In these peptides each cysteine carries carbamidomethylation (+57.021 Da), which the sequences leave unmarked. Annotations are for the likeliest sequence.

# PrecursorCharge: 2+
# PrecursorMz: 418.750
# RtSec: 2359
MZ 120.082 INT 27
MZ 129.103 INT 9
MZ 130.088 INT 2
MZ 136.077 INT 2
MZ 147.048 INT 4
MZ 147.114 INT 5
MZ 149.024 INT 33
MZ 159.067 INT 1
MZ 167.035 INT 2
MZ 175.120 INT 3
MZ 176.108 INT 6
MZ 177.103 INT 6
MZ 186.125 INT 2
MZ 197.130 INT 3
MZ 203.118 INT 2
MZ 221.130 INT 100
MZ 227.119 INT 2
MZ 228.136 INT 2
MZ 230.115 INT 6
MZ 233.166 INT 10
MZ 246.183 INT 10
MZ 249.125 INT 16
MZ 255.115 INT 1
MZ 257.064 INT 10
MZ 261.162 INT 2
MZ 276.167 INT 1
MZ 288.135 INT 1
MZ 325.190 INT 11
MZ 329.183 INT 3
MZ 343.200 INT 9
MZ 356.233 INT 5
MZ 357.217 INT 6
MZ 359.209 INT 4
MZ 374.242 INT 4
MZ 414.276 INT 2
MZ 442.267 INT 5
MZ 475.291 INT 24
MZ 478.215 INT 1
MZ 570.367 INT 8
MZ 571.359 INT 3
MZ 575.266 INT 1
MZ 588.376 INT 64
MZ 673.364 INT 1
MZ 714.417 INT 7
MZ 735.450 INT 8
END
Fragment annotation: 147.114 (y1 +K); 246.183 (y2 +V); 374.242 (y3 +Q); 475.291 (y4 +T); 588.376 (y5 +L); 735.450 (y6 +F); 249.125 (b2 +TF); 129.103 (y1-H2O); 130.088 (y1-NH3); 356.233 (y3-H2O); 357.217 (y3-NH3); 570.367 (y5-H2O); 673.364 (b6-NH3); 221.130 (a2); 228.136 (internal QV); 230.115 (internal TQ); 233.166 (internal FL-CO); 261.162 (internal FL); 325.190 (internal LTQ-H2O); 329.183 (internal TQV); 343.200 (internal LTQ); 442.267 (internal LTQV); 120.082 (immonium F)
Leading candidate: TFLTQVK [99%]
Calculated monoisotopic mass: 835.4804 Da
Bond coverage: 6 of 6
Protein: Apolipoprotein C-II (APOC2, P02655)
Order not fixed by the main ion series: none

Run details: The sample under study is from Homo sapiens. MS2 fragmentation method: HCD.